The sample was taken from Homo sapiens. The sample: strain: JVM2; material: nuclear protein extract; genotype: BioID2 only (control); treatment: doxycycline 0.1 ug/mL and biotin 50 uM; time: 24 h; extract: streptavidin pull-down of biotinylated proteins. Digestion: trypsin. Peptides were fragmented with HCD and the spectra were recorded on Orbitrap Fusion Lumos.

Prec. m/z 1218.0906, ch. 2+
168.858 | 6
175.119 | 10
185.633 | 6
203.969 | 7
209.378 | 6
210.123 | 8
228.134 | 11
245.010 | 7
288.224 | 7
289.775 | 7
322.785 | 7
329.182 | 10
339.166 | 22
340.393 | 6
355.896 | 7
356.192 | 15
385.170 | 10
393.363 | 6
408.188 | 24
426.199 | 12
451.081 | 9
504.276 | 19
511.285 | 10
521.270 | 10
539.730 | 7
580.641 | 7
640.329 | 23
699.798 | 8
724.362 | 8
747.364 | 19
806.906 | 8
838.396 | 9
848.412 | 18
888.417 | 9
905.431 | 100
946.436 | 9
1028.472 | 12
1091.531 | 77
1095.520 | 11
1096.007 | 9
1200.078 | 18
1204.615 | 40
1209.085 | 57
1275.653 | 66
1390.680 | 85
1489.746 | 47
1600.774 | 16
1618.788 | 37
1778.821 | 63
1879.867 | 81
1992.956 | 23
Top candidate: QVQSLTC(cam)EVDALK(cm)GTNESLER
Posterior probability: 75%
Fragment ions:
- 175.12: y1+
- 210.12: b2-H2O+
- 228.13: b2+
- 329.18: int. QSL
- 339.17: b3-NH3+
- 356.19: b3+
- 426.20: b4-NH3+
- 504.28: y4+
- 640.33: b6-NH3+
- 747.36: y6+
- 848.41: y7+
- 905.43: y8+
- 946.44: b8+
- 1028.47: b9-NH3+
- 1091.53: y9+
- 1095.52: y19-H2O++
- 1096.01: y19-NH3++
- 1204.62: y10+
- 1209.09: precursor-H2O++
- 1275.65: y11+
- 1390.68: y12+
- 1489.75: y13+
- 1600.77: y14-H2O+
- 1618.79: y14+
- 1778.82: y15+
- 1879.87: y16+
- 1992.96: y17+